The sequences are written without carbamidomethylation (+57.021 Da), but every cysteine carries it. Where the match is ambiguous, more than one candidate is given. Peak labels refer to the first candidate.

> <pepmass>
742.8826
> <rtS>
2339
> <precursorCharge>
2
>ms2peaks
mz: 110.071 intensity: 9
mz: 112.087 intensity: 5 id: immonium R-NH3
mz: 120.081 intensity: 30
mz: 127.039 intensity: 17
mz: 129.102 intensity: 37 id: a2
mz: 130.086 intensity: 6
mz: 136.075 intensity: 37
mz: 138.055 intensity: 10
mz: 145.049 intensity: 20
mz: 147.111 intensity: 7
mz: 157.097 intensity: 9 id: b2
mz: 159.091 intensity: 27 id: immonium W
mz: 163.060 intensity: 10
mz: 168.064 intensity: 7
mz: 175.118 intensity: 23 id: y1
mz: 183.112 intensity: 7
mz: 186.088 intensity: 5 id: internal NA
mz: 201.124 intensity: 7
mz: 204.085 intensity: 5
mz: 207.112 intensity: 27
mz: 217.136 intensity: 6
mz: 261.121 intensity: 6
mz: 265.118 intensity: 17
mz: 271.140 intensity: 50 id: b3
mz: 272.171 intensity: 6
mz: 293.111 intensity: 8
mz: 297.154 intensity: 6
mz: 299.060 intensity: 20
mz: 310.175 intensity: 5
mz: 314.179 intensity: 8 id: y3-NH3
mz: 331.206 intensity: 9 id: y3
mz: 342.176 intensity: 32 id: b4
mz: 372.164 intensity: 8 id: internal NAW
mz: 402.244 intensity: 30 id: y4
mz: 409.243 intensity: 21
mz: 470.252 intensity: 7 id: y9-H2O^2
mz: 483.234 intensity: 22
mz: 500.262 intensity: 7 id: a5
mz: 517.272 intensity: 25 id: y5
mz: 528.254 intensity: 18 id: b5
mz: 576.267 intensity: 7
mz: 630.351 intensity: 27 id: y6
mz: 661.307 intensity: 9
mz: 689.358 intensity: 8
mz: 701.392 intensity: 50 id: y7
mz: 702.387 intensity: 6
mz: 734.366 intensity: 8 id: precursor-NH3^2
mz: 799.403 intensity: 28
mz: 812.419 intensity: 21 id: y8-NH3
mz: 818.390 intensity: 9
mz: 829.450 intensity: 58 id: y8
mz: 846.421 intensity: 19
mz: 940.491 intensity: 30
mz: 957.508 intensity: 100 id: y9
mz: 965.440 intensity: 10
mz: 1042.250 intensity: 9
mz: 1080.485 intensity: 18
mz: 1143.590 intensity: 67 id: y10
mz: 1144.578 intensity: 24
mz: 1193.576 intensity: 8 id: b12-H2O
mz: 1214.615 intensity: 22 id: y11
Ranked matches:
1. GVNAWQQALDAGVR: 99%
Elemental formula: C64H101N21O20 | Error: -1.7 ppm | Bonds covered: 11 of 13 | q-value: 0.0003 | Measured neutral mass: 1483.751 Da | Order not fixed by the main ion series: G1-V2, G12-V13

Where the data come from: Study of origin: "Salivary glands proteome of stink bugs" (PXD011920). Recorded for this sample: material: salivary glands (mature females); extract: soluble protein, trypsin digest. The peptides result from digestion with trypsin. MS used: Q Exactive Plus.